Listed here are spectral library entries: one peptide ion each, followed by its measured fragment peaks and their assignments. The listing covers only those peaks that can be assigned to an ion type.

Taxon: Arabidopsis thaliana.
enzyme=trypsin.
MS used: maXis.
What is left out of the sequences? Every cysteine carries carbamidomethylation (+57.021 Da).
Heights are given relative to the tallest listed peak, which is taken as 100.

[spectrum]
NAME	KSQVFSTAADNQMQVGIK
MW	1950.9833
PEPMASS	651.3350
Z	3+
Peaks
675.385:100 (y6);
849.447:52 (b8);
544.346:49 (y5);
317.218:36 (y3);
778.410:35 (b7);
590.329:35 (b5);
416.287:33 (y4);
443.264:29 (b4);
760.399:29 (b7-H2O);
803.445:23 (y7);
917.487:19 (y8);
920.486:17 (b9);
1032.513:16 (y9);
677.362:14 (b6);
831.436:13 (b8-H2O);
380.703:13 (b7-H2O^2+);
527.318:13 (y5-NH3);
416.223:12 (b8-H2O^2+);
1015.486:11 (y9-NH3);
1036.515:10 (b10 iso1);
1035.520:10 (b10);
1103.550:10 (y10);
315.165:9 (int. SQV);
242.188:9 (y2-H2O);
344.190:9 (b3);
900.460:8 (y8-NH3);
639.311:8 (b12^2+);
1174.588:8 (y11);
462.236:7 (int. SQVF);
402.226:7 (y7^2+)
Probability: 0.99